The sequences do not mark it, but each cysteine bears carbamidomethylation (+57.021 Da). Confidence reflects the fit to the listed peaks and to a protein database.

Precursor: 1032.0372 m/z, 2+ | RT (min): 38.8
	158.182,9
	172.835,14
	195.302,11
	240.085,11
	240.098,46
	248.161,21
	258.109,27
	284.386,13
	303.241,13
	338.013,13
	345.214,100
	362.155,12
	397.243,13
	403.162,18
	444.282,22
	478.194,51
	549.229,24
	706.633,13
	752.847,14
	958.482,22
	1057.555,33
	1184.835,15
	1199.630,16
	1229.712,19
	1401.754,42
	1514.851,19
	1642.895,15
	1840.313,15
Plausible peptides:
#1 [Acetyl]-NTYGALGDNTTIDKIVPTK	90%
Modified residues: acetylation on the N-terminus | Chemical formula: C90H147N23O32 | Monoisotopic mass: 2062.0582 Da | Explained intensity: 63% | Bonds covered: 9 of 18 | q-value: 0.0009 | Protein's organism: Flavobacterium johnsoniae
Assignments:
	158.182,9 [unknown]
	172.835,14 [unknown]
	195.302,11 [unknown]
	240.085,11 [unknown]
	240.098,46 [b2-18]
	248.161,21 [y2]
	258.109,27 [b2]
	284.386,13 [unknown]
	303.241,13 [unknown]
	338.013,13 [unknown]
	345.214,100 [y3]
	362.155,12 [unknown]
	397.243,13 [unknown]
	403.162,18 [b3-18]
	444.282,22 [y4]
	478.194,51 [b4]
	549.229,24 [b5]
	706.633,13 [unknown]
	752.847,14 [unknown]
	958.482,22 [unknown]
	1057.555,33 [unknown]
	1184.835,15 [unknown]
	1199.630,16 [unknown]
	1229.712,19 [y11]
	1401.754,42 [y13]
	1514.851,19 [y14]
	1642.895,15 [y16]
	1840.313,15 [unknown]

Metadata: The sample material stems from Flavobacterium johnsoniae UW101. Proteins were digested with trypsin. The spectra were recorded on Orbitrap Fusion Lumos.